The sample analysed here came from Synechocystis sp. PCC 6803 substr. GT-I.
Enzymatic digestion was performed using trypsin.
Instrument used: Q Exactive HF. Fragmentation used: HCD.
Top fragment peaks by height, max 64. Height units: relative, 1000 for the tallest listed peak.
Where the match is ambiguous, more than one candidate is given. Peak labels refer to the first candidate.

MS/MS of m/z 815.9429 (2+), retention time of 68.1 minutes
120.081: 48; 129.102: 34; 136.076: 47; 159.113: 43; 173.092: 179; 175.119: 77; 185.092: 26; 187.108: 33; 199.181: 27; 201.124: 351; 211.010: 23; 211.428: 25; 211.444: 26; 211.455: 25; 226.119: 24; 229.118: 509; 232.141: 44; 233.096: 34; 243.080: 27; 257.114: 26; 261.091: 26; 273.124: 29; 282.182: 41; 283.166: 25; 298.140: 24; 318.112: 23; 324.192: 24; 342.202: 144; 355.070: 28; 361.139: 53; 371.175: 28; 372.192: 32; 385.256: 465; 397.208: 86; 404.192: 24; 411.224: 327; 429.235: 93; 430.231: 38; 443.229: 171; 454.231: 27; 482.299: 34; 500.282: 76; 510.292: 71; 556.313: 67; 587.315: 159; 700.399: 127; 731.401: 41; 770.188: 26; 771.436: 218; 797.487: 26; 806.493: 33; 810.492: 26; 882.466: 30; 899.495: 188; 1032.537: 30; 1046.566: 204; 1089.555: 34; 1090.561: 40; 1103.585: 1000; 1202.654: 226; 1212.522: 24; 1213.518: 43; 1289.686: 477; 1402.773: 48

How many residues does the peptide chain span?
Residues: 15.

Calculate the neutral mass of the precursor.
With 1.00728 as the proton mass, (m/z − 1.00728) × 2 = 1629.871 Da.

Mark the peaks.
175.119 = y1 | 385.256 = y3 | 500.282 = y4 | 587.315 = y5 | 700.399 = y6 | 771.436 = y7 | 899.495 = y8 | 1046.566 = y9 | 1103.585 = y10 | 1202.654 = y11 | 1289.686 = y12 | 1402.773 = y13 | 229.118 = b2 | 342.202 = b3 | 429.235 = b4 | 882.466 = y8-NH3 | 324.192 = b3-H2O | 411.224 = b4-H2O | 510.292 = b5-H2O | 201.124 = a2 | 159.113 = SV-CO internal | 187.108 = SV internal | 404.192 = GFQA internal | 120.081 = imm F

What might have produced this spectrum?
* DLISVGFQALSDPIR, probability 99%

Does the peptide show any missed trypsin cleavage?
Missed cleavages: none.

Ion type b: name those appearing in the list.
b2, b3 and b4.